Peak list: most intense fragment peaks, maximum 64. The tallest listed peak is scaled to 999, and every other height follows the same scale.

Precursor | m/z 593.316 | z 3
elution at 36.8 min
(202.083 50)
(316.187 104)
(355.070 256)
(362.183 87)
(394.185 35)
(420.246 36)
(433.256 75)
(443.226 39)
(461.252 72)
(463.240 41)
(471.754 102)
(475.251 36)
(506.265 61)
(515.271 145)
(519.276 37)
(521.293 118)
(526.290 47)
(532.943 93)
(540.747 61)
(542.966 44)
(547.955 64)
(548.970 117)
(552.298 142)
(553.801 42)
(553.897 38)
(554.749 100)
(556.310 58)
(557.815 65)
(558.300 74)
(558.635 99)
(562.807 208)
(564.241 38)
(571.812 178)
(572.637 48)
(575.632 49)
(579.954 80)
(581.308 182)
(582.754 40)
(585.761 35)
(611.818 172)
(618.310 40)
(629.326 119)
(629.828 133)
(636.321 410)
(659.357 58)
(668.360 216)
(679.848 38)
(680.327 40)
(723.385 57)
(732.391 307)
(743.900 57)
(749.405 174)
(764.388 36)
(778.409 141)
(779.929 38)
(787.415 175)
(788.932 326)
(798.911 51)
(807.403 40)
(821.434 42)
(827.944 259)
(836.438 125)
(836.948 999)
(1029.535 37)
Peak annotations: b2 = 202.083 | y4 = 420.246 | b4 = 443.226 | b8-NH3 2+ = 463.240 | b8 2+ = 471.754 | b9-H2O 2+ = 506.265 | b9 2+ = 515.271 | y5 = 521.293 | y14 3+ = 526.290 | b5 = 556.310 | b10-H2O 2+ = 562.807 | b10 2+ = 571.812 | y11 2+ = 611.818 | y6-H2O = 618.310 | b11 2+ = 629.326 | b11 2+ M+1 = 629.828 | y6 = 636.321 | y12-H2O 2+ = 659.357 | y12 2+ = 668.360 | b12 2+ = 679.848 | y13-H2O 2+ = 723.385 | y13 2+ = 732.391 | b13 2+ = 743.900 | y7 = 749.405 | b14-H2O 2+ = 778.409 | y14-H2O 2+ = 779.929 | b14 2+ = 787.415 | y14 2+ = 788.932 | b15-H2O 2+ = 827.944 | y8 = 836.438 | b15 2+ = 836.948 | b9 = 1029.535
Top hit: SNLQIRETSLDTKSVS
Confidence: 99%
Elemental formula: C73H128N22O29 | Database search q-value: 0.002 | From protein: Glial fibrillary acidic protein (GFAP, P14136) | Location: 385-400 | Measured neutral mass: 1776.926 Da

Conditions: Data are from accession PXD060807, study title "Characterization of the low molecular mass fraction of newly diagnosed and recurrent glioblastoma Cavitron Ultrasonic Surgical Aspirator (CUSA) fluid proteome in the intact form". Organism(s): Homo sapiens. Conditions of this sample: material: CUSA fluid from 5-ALA negative periphery; clinical group: newly diagnosed glioblastoma; extract: <10 kDa filtrate, intact peptides (FASP); pooling: pooled across patients. Keep in mind that nobody digested this sample with a protease before measuring it. Instrument = LTQ Orbitrap Elite.